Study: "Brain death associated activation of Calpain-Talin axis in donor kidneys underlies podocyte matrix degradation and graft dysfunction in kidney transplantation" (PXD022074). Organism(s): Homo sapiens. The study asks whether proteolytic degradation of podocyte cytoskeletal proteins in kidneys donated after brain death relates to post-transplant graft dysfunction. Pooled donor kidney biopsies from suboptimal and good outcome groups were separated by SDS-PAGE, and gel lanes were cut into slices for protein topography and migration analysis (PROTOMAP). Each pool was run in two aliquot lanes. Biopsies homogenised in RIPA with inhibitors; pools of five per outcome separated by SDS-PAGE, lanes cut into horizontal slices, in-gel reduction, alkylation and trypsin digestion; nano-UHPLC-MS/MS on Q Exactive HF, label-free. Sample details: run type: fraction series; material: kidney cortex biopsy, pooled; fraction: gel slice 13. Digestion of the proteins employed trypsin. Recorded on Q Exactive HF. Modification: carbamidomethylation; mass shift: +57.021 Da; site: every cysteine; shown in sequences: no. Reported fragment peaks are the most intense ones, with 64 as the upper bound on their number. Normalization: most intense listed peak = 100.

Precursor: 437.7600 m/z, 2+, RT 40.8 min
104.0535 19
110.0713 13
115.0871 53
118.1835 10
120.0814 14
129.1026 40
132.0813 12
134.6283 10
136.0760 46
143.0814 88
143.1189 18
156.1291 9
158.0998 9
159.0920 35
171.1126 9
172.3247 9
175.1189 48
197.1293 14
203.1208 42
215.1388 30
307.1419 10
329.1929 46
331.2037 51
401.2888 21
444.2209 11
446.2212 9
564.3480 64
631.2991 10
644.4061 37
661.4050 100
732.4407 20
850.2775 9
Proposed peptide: AAAPYLLR (99%)
Formula: C41H67N11O10
Theoretical neutral mass: 873.5072 Da
Precursor mass error: -2.0 ppm
Share of listed intensity explained: 54%
Bonds covered: 5 of 7
Protein match: Transmembrane protein 102 (TMEM102, Q8N9M5)
Position in protein: 402-409
Order taken from the database: none
Peak assignments:
104.0535 19 unknown
110.0713 13 unknown
115.0871 53 a2
118.1835 10 unknown
120.0814 14 unknown
129.1026 40 unknown
132.0813 12 unknown
134.6283 10 unknown
136.0760 46 immonium Y
143.0814 88 b2
143.1189 18 unknown
156.1291 9 unknown
158.0998 9 unknown
159.0920 35 unknown
171.1126 9 unknown
172.3247 9 unknown
175.1189 48 y1
197.1293 14 unknown
203.1208 42 unknown
215.1388 30 unknown
307.1419 10 unknown
329.1929 46 unknown
331.2037 51 y5 2+
401.2888 21 y3
444.2209 11 unknown
446.2212 9 unknown
564.3480 64 y4
631.2991 10 unknown
644.4061 37 unknown
661.4050 100 y5
732.4407 20 y6
850.2775 9 unknown